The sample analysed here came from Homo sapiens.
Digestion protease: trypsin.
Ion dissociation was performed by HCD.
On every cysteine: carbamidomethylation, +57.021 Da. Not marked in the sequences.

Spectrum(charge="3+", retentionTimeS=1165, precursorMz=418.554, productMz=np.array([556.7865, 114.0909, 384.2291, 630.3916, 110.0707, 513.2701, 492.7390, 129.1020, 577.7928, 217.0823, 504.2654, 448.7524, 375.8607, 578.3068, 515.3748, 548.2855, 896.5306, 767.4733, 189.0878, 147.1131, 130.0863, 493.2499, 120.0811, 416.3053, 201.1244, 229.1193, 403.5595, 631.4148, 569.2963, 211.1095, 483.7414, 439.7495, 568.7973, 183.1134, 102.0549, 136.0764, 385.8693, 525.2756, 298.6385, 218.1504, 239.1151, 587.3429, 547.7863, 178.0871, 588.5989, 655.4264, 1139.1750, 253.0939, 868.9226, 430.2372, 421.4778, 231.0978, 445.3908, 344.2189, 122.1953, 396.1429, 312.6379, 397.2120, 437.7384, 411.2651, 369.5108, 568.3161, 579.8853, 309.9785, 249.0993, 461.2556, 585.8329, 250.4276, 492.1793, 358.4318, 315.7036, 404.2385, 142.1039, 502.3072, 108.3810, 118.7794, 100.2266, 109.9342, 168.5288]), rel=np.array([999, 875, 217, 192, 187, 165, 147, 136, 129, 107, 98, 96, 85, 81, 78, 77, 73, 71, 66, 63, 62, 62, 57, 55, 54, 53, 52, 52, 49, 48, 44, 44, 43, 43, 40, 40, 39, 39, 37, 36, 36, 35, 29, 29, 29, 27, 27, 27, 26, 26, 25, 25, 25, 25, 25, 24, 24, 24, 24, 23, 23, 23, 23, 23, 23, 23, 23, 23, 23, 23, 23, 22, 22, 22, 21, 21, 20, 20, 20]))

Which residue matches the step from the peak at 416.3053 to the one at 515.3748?
Subtraction gives 99.0695, which matches the residue mass of valine (V) (99.0684).

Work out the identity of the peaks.
147.1131 y1
416.3053 y3
515.3748 y4
630.3916 y5
315.7036 y5++
384.2291 y6++
448.7524 y7++
513.2701 y8++
556.7865 y9++
229.1193 b2
312.6379 b5++
129.1020 y1-H2O
130.0863 y1-NH3
439.7495 y7-H2O++
504.2654 y8-H2O++
547.7863 y9-H2O++
548.2855 y9-NH3++
211.1095 b2-H2O
114.0909 a1
201.1244 a2
189.0878 SE-CO internal
217.0823 SE internal
253.0939 HD internal
102.0549 immonium E
110.0707 immonium H

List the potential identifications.
[+42.0106]-VSEEHDVLRK - near certain, 99%

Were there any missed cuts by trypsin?
1 in total, after R9.

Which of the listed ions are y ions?
y1, y3, y4, y5, y6, y7, y8 and y9.